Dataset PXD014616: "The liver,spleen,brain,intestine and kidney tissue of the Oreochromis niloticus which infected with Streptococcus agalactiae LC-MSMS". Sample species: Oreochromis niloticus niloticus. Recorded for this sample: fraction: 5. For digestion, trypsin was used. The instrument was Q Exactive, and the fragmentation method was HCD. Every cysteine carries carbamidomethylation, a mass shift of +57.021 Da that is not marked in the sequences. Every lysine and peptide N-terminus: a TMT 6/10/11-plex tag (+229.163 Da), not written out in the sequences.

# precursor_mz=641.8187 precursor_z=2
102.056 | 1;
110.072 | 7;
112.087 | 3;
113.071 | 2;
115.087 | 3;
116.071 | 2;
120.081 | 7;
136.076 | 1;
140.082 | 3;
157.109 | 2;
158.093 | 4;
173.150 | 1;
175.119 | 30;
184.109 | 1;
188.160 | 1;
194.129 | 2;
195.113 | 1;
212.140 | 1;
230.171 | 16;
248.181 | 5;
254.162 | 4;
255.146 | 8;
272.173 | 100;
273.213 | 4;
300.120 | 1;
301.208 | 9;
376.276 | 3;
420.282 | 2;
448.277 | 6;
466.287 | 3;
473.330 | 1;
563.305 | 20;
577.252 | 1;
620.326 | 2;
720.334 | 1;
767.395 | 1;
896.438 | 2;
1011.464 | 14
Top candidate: AFN[Deamidated]GFEDPR
Probability correct: 99%
Not ruled out: none close
Chemical formula: C55[13C]4H84N13[15N]O18
Monoisotopic mass: 1281.6193 Da
Error: +2.8 ppm
Share of listed intensity explained: 86%
Backbone bonds with an ion: 8 of 8
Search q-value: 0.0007
Taxon: Oreochromis niloticus
Measured neutral mass: 1281.623 Da
Order not shown by the fragments: none
Ions assigned: 102.06 [Imm-E], 112.09 [Imm-R-NH3], 120.08 [Imm-F], 157.11 [y1-H2O], 158.09 [y1-NH3], 175.12 [y1], 230.17 [cleaved tag], 254.16 [y2-H2O], 255.15 [y2-NH3], 272.17 [y2], 273.21 [a1], 301.21 [b1], 420.28 [a2], 448.28 [b2], 563.31 [b3], 620.33 [b4], 720.33 [y6], 767.40 [b5], 896.44 [b6], 1011.46 [b7]